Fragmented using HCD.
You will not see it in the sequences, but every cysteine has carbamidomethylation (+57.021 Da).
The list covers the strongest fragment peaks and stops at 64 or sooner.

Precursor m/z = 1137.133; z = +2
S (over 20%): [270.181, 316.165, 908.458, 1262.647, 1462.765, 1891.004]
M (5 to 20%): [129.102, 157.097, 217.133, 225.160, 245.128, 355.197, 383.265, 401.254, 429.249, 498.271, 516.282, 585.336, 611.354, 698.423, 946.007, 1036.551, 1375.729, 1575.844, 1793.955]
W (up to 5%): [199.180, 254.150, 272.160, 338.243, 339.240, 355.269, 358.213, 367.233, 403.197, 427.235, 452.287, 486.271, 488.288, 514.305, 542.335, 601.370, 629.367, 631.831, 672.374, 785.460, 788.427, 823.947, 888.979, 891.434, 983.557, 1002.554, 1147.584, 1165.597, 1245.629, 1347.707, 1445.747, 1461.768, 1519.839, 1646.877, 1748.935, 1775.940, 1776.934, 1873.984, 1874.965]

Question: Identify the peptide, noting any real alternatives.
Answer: GVLIPFALSLPEKPPRGEQGAP (99%)

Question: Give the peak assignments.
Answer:
  908.458 y9
  1036.551 y10
  1165.597 y11
  1262.647 y12
  631.831 y12(2+)
  1375.729 y13
  1462.765 y14
  1575.844 y15
  788.427 y15(2+)
  1646.877 y16
  823.947 y16(2+)
  1793.955 y17
  1891.004 y18
  946.007 y18(2+)
  1002.554 y19(2+)
  157.097 b2
  270.181 b3
  383.265 b4
  698.423 b7
  891.434 y9-17
  1147.584 y11-18
  1245.629 y12-17
  1445.747 y14-17
  1775.940 y17-18
  1776.934 y17-17
  1873.984 y18-17
  129.102 a2
  355.269 a4
  217.133 internal-PF-28
  245.128 internal-PF
  254.150 internal-ALS-18
  272.160 internal-ALS
  316.165 internal-PFA
  355.197 internal-PEK
  358.213 internal-IPF
  429.249 internal-IPFA
  516.282 internal-PFALS
  629.367 internal-PFALSL

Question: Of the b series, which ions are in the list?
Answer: b2, b3, b4 and b7.

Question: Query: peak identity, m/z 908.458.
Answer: mz=908.458; ion=y9; description=the last 9 residues (PPRGEQGAP), charge 1+

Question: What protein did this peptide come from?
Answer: Kelch repeat and BTB domain-containing protein 11 (KBTBD11, O94819), residues 602 to 623.

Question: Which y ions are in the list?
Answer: y9, y10, y11, y12, y13, y14, y15, y16, y17, y18 and y19.